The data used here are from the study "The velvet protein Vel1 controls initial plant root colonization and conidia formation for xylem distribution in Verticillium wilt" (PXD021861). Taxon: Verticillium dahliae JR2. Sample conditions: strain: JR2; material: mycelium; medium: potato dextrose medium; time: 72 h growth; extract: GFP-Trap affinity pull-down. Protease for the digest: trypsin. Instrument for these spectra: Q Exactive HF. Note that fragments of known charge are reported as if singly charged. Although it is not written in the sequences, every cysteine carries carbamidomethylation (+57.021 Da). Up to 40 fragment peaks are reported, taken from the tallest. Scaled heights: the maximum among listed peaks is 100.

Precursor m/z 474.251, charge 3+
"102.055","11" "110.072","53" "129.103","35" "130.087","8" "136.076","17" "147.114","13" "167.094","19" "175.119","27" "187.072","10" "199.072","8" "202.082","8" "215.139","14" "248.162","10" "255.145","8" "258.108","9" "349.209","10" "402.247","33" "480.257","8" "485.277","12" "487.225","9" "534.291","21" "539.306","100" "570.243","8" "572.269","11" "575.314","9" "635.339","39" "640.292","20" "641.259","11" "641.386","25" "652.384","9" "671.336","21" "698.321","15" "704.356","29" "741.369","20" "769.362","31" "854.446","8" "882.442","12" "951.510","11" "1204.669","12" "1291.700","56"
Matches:
- (ac)-SSNRPNALHNLR | 0.99
Mods: acetylation on the N-terminus | Chemical formula: C58H97N23O19 | Monoisotopic mass: 1419.7331 Da | Explained intensity: 52% | Backbone bonds with an ion: 8 of 11 | Taxon: Verticillium dahliae | Order not fixed by the main ion series: N3-R4, P5-N6, N10-L11
Peak assignments: a1+ at 102.055 | Imm-H at 110.072 | y1+ at 175.119 | b2-H2O+ at 199.072 | internal SN at 202.082 | y3+ at 402.247 | b4+ at 487.225 | y4+ at 539.306 | y5+ at 652.384 | b6+ at 698.321 | a7+ at 741.369 | b7+ at 769.362 | a8+ at 854.446 | b8+ at 882.442 | y10+ at 1204.669 | y11+ at 1291.700